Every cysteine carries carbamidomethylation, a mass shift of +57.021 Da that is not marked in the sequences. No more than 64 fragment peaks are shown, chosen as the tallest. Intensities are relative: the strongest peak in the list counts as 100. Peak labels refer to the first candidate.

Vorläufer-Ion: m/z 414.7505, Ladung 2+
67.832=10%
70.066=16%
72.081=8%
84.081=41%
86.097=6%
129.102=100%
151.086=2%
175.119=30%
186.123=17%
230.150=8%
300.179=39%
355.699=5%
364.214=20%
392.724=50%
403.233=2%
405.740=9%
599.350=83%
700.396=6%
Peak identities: y5 = 599.350 | imm. K-NH3 = 84.081 | y5^2 = 300.179 | y1 = 175.119 | imm. P = 70.066 | b2 = 230.150 | imm. V = 72.081 | y6 = 700.396 | y3 = 403.233
Putative IDs:
#1 KTPVVER (probable)
Modifications: none; Chemical formula: C36H65N11O11; Precursor mass error: -0.1 ppm; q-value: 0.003; Organism: Pseudomonas putida; Measured neutral mass: 827.486 Da

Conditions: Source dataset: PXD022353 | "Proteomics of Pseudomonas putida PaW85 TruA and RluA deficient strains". The origin of the sample is Pseudomonas putida KT2440. The proteins underwent trypsin digestion. Acquisition was done on LTQ Orbitrap XL.